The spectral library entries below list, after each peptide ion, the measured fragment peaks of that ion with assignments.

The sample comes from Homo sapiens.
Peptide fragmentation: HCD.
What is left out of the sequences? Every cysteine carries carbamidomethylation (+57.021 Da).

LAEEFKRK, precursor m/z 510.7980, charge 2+
110.072 4
111.038 2
111.045 15
113.211 2
116.072 3
120.082 45 immonium F
129.056 7
129.103 50 y1-H2O
130.087 3 y1-NH3
136.077 4
138.056 2
144.274 3
147.113 4 y1
157.134 100 a2
158.093 3
173.130 6
175.120 64
185.130 30 b2
185.166 3
195.934 2
197.129 5
199.183 3
200.140 3
201.124 5
204.104 3
213.993 14
215.140 6
226.120 4
229.150 3
231.850 2
243.135 12
247.109 3
249.124 5
255.021 8
257.199 5
259.095 6 EE internal
276.172 7 FK internal
290.148 3
303.215 15 y2
314.172 6 b3
325.224 5
329.196 7
330.953 3
349.708 3
359.881 3
409.732 16 y6-H2O++
416.225 4
418.737 7 y6++
431.309 19 y3
443.215 6 b4
475.283 5
483.343 4
507.971 7
571.318 11
578.381 50 y4
689.406 5 y5-H2O
707.424 43 y5
777.423 5
778.334 4
818.458 13 y6-H2O
836.466 55 y6
837.483 25
ID confidence: 98%

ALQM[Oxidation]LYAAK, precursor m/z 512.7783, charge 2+
101.071 25 immonium Q
102.056 13
110.071 44
120.081 22
127.087 9
128.107 16
129.102 52 y1-H2O
130.086 25 y1-NH3
136.076 30 immonium Y
138.055 31
143.118 10
147.113 63 y1
155.082 6
157.133 100 a2
185.128 27 b2
199.181 9
201.125 13 y2-NH3
218.151 19 y2
221.094 11
226.120 8
241.192 7
242.153 14
244.131 8
259.077 11
261.160 13
262.142 17
276.103 10 QM[Oxidation] internal
278.113 38
289.189 26 y3
372.165 13
380.206 6
411.711 22
420.724 19 y7++
424.227 11
426.583 7
450.260 10
452.251 32 y4
469.249 8
476.255 7
477.266 15 y8++
479.282 9
479.784 17
481.266 10
489.780 7
490.217 12
503.784 7
506.274 7
523.297 8
565.335 21 y5
638.327 10
648.385 16
683.348 7
712.369 34 y6
733.456 9
739.388 23
759.428 11
776.440 30
802.474 6
803.494 13
804.480 24
823.404 22 y7-NH3
840.426 44 y7
955.517 11
1014.033 9
ID confidence: 99%

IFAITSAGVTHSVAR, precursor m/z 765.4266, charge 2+
110.071 9 immonium H
120.081 35 immonium F
127.087 18
129.102 26
136.076 35
147.113 9
155.082 11
159.092 10
175.119 9 y1
197.129 9 IT-H2O internal
212.103 7
215.139 10 IT internal
218.151 9
228.134 19 AGV internal
233.092 9
233.165 36 a2
251.102 11
261.160 69 b2
283.141 7
286.141 6
315.168 21 SAGV internal
332.160 26
332.197 61 b3
341.219 6
367.197 6
379.209 33
396.225 8
410.242 7
444.316 10
478.230 9
483.296 6
494.236 8
558.363 7
563.314 6
569.315 7 y5
573.300 7
580.345 6
582.359 10
655.324 7
670.362 20 y6
703.406 6
721.361 10
726.449 93
769.429 9 y7
826.454 51 y8
827.498 86
828.491 6
836.382 8
837.399 6
897.493 37 y9
940.585 84
984.514 60 y10
985.531 12
988.223 7
1053.666 58
1085.572 100 y11
1164.704 8
1173.651 7
1181.714 8
1198.642 11 y12
1269.695 27 y13
1303.415 7
1453.521 7
1488.545 7
ID confidence: 99%